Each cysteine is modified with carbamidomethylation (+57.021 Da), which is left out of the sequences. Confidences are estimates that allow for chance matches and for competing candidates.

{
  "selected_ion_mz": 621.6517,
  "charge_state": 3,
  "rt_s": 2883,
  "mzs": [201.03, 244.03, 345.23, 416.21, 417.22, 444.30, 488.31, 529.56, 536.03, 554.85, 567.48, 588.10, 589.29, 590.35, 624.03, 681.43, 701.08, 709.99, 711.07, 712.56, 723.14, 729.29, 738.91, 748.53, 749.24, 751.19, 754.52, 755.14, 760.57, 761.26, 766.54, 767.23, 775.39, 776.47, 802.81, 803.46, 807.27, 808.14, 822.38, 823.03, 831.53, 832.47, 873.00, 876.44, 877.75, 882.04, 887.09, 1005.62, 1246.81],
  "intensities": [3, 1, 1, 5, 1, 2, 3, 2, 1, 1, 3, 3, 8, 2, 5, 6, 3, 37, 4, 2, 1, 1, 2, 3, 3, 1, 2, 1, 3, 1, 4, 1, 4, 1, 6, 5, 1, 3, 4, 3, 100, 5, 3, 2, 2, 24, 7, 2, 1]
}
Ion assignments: 488.31 -> y5, 589.29 -> y6, 775.39 -> y7, 876.44 -> y8, 567.48 -> y10^2, 624.03 -> y11^2, 681.43 -> y12^2, 709.99 -> y13^2, 802.81 -> y14^2, 831.53 -> y15^2, 882.04 -> y16^2, 201.03 -> b2, 822.38 -> y15-H2O^2, 873.00 -> y16-H2O^2, 590.35 -> y6 M+1, 776.47 -> y7 M+1
Assignment: VTGWGN(deam)LKETWTANVGK selected as M+1, probability 90%
Modifications: deamidation on N6 | Theoretical neutral mass: 1860.9370 Da | Cleavages seen: 11 of 16 | From protein: Prothrombin (F2, P00734) | Position in protein: 501-517

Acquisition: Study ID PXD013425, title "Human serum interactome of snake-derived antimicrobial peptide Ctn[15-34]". organism=Homo sapiens. The digestion used trypsin. MS2 spectra: CID, acquired on LTQ Orbitrap Velos. Fragment tolerance: 0.5 m/z.